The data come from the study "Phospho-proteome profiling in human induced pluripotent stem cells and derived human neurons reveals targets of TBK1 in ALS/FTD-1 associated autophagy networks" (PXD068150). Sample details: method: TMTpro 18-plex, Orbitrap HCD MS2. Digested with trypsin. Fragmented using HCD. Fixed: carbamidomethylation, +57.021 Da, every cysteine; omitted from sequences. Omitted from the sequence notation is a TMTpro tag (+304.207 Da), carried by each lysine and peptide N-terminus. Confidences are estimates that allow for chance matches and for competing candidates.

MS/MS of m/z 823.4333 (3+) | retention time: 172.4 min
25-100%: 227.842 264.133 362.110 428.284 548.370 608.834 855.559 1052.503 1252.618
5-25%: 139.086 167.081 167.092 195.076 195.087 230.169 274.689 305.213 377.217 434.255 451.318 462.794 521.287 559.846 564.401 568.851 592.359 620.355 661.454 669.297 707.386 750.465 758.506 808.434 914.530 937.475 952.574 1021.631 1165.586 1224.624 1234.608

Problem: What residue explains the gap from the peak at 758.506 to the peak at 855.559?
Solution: Taking the difference yields 97.053, in agreement with proline (P), residue mass 97.053.

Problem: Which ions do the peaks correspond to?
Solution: 451.32 = y1, 548.37 = y2, 274.69 = y2(2+), 661.45 = y3, 758.51 = y4, 855.56 = y5, 428.28 = y5(2+), 608.83 = y8(2+), 434.26 = b1, 521.29 = b2, 620.36 = b3, 707.39 = b4, 808.43 = b5, 937.48 = b6, 1052.50 = b7, 1165.59 = b8, 1252.62 = b9, 462.79 = y6-H3PO4(2+), 1021.63 = y7-H3PO4, 559.85 = y8-H3PO4(2+), 1234.61 = b9-H2O, 592.36 = a3, 1224.62 = a9, 362.11 = internal PPS[+79.9663], 669.30 = internal PPS[+79.9663]PPL, 305.21 = cleaved tag

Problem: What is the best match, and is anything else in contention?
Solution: ESVSTEDLSPPS[+79.9663]PPLPK (99%)

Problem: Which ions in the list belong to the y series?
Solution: y1, y2, y3, y4, y5 and y8.

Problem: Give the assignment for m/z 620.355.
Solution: The m/z 620.355 peak is b3, meaning the first 3 residues (ESV), charge 1+.